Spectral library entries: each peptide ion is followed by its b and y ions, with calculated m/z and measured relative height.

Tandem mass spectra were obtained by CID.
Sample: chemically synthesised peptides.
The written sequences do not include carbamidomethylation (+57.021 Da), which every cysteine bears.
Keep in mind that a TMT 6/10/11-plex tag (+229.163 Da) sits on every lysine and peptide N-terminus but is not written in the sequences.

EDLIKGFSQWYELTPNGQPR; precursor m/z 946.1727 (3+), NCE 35
359.213 6 b1
457.252 6 y4
474.240 31 b2
506.265 3 y9 2+
529.337 11 b5 2+
557.847 6 b6 2+
571.295 6 y5
587.324 11 b3
631.381 19 b7 2+
668.347 50 y6
674.897 14 b8 2+
680.836 8 y11 2+
700.408 14 b4
738.927 33 b9 2+
744.865 11 y12 2+
769.395 31 y7
788.381 11 y13 2+
831.966 58 b10 2+
861.915 8 y14 2+
882.479 58 y8
890.426 11 y15 2+
913.498 100 b11 2+
978.019 72 b12 2+
1011.522 31 y9
1034.561 47 b13 2+
1057.666 8 b5
1069.055 11 y16 2+
1085.085 28 b14 2+
1114.687 6 b6
1125.597 14 y17 2+
1133.612 6 b15 2+
1174.585 47 y10
1182.139 44 y18 2+
1190.633 6 b16 2+
1219.144 6 b17 2+
1239.653 11 y19 2+
1261.756 8 b7
1283.173 6 b18 2+
1331.699 19 b19 2+
1360.664 14 y11
1476.846 3 b9
1488.723 6 y12
1575.755 8 y13
1662.926 3 b10
1779.845 3 y15

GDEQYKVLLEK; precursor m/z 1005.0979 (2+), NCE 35
376.276 25 y1
402.219 20 b2
505.318 17 y2
531.261 11 b3
590.324 7 b6 2+
594.410 3 y6 2+
618.402 24 y3
639.858 12 b7 2+
659.320 13 b4
675.942 11 y7 2+
696.400 16 b8 2+
731.486 45 y4
739.971 26 y8 2+
752.942 13 b9 2+
804.492 100 y9 2+
817.464 36 b10 2+
822.383 7 b5
830.555 23 y5
862.006 10 y10 2+
1179.641 23 b6
1187.813 16 y6
1278.709 24 b7
1350.876 8 y7
1391.793 22 b8
1478.935 9 y8
1504.878 17 b9
1607.977 12 y9
1633.920 16 b10

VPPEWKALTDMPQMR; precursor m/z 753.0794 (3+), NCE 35
329.239 15 b1
434.218 1 y3
531.271 4 y4
531.757 1 y9 2+
598.366 2 b6 2+
633.884 9 b7 2+
652.387 3 b4
662.311 47 y5
690.426 4 b8 2+
710.386 2 y10 2+
740.950 1 b9 2+
777.338 2 y6
798.464 33 b10 2+
803.426 13 y11 2+
863.984 7 b11 2+
867.947 4 y12 2+
878.386 5 y7
916.473 4 y13 2+
965.000 100 y14 2+
976.539 2 b13 2+
991.470 2 y8
1042.060 2 b14 2+
1062.507 3 y9

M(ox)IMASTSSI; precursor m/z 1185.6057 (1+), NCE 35
377.206 16 b1
490.290 20 b2
565.283 1 y6
621.330 50 b3
692.367 78 b4
696.323 3 y7
779.399 63 b5
809.407 7 y8
880.447 70 b6
967.479 97 b7
1054.511 100 b8

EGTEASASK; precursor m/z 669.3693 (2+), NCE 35
359.213 28 b1
376.276 26 y1
416.234 4 b2
463.308 26 y2
490.267 2 y8 2+
517.282 23 b3
534.345 22 y3
621.377 49 y4
646.325 100 b4
692.414 66 y5
717.362 38 b5
804.394 17 b6
821.457 32 y6
875.431 23 b7
922.504 11 y7
962.463 21 b8
979.526 70 y8

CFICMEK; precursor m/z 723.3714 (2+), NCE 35
376.276 48 y1
390.201 48 b1
505.318 23 y2
537.269 54 b2
636.359 33 y3
650.353 60 b3
796.389 100 y4
810.384 25 b4
909.474 55 y5
941.424 18 b5
1056.542 62 y6
1070.467 46 b6

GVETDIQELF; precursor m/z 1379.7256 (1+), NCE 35
515.303 7 b3
616.350 4 b4
731.377 64 b5
844.461 23 b6
972.520 31 b7
1101.562 80 b8
1214.647 100 b9